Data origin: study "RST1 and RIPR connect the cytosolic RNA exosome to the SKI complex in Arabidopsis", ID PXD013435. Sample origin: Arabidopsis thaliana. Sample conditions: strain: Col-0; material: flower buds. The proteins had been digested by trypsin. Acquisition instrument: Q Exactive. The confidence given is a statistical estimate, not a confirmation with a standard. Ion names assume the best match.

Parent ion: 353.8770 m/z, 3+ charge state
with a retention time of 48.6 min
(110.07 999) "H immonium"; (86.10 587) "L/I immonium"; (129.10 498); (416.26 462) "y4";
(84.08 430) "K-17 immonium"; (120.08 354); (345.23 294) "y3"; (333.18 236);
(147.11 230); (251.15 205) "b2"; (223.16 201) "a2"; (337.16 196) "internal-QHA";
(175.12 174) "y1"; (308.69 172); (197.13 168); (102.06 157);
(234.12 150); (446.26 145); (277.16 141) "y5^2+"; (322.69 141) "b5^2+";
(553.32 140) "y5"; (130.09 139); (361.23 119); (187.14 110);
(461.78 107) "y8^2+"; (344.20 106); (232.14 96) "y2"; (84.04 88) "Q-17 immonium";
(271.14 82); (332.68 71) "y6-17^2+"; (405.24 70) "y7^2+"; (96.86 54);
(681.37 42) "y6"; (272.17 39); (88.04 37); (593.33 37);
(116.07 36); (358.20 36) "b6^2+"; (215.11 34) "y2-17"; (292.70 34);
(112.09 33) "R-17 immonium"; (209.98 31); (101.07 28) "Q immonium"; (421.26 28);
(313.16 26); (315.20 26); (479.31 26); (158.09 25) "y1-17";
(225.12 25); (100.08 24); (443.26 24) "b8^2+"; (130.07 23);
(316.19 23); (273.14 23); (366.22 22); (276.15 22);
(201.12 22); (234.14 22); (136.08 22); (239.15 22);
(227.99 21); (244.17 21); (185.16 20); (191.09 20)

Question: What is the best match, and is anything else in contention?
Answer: HLKQHALGR
Estimated confidence: confident, 99%
Other possibilities: nothing close

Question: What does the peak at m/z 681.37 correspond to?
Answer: m/z 681.37 is labelled y6, which refers to the last 6 residues (QHALGR), charge 1+.